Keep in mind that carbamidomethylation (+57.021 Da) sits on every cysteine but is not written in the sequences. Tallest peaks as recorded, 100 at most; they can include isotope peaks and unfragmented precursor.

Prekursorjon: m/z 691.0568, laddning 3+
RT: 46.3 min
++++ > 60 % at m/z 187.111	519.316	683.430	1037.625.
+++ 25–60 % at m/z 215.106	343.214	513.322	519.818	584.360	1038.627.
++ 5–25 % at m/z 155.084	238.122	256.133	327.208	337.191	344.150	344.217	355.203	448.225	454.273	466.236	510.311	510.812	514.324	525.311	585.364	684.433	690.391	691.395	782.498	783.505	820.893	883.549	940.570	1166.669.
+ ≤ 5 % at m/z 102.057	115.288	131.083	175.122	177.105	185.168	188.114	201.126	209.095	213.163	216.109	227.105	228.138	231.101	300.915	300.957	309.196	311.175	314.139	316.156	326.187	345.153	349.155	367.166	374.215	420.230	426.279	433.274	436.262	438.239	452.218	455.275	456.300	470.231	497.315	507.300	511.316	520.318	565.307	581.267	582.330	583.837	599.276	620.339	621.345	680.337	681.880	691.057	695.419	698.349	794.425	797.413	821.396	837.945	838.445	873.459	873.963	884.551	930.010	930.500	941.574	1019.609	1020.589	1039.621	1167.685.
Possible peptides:
* VLLASHLGRPN(-17.03)GEVVEELR (0.30)
Observed mass: 2070.149 Da
Peak annotations: 691.395 precursor+++ M+1; 102.057 imm E; 175.122 y1; 930.010 y17++; 691.057 precursor+++; 873.459 y16++; 930.500 y8; 185.168 a2; 620.339 y17+++; 838.445 y15++ M+1; 213.163 b2; 837.945 y15++; 873.963 y16++ M+1; 794.425 y14++

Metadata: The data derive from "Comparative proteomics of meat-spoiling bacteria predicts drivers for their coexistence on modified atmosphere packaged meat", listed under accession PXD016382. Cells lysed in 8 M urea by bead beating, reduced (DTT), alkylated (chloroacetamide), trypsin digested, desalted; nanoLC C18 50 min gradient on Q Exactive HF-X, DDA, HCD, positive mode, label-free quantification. Sample details: material: bacterial cells; medium: meat simulation medium; time: exponential growth phase. The proteins were cleaved with trypsin. The spectra come from Q Exactive HF-X, and fragmentation was by HCD.